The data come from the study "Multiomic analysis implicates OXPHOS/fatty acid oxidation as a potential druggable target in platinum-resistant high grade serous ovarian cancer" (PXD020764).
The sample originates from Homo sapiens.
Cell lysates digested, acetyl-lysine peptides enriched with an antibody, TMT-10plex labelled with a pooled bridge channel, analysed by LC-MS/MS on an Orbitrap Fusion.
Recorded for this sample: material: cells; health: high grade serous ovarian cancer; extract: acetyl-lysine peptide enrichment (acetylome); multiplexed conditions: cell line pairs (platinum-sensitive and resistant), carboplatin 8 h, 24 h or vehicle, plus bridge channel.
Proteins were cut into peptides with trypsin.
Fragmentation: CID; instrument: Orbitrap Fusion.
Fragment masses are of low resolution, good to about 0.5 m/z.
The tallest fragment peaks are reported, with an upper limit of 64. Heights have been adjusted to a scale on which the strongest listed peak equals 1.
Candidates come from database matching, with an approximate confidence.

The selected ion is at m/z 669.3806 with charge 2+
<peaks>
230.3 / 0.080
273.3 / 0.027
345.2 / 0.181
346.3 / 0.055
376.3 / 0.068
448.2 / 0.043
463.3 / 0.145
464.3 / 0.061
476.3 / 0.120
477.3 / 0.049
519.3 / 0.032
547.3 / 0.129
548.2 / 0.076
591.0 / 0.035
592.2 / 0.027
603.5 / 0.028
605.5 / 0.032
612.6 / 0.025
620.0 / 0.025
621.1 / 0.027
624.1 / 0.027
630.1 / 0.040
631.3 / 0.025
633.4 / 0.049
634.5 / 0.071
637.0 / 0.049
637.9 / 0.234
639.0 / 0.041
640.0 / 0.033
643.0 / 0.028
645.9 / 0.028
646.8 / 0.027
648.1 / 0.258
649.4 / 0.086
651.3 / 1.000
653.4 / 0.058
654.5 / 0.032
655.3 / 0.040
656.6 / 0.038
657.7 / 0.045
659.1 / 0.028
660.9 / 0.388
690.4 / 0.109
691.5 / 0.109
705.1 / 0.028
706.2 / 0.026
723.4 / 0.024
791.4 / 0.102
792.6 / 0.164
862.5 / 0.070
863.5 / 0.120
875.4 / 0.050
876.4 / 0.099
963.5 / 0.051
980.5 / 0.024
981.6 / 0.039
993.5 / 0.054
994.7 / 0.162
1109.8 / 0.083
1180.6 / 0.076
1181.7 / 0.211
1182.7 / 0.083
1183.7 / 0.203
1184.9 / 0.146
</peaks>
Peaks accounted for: 376.3 = y1 | 463.3 = y2 | 633.4 = y3 | 690.4 = y4 | 791.4 = y5 | 862.5 = y6 | 993.5 = y7 | 345.2 = b1 | 476.3 = b2 | 547.3 = b3 | 875.4 = b6 | 448.2 = a2 | 519.3 = a3 | 464.3 = y2+i | 477.3 = b2+i
Best candidate: (tmt)-DMATGK(ac)SK(tmt)
Confidence: 0.99
Precursor error: +3.0 ppm | Explained intensity: 21% | Measured neutral mass: 1336.747 Da | Residues whose order the peaks leave open: none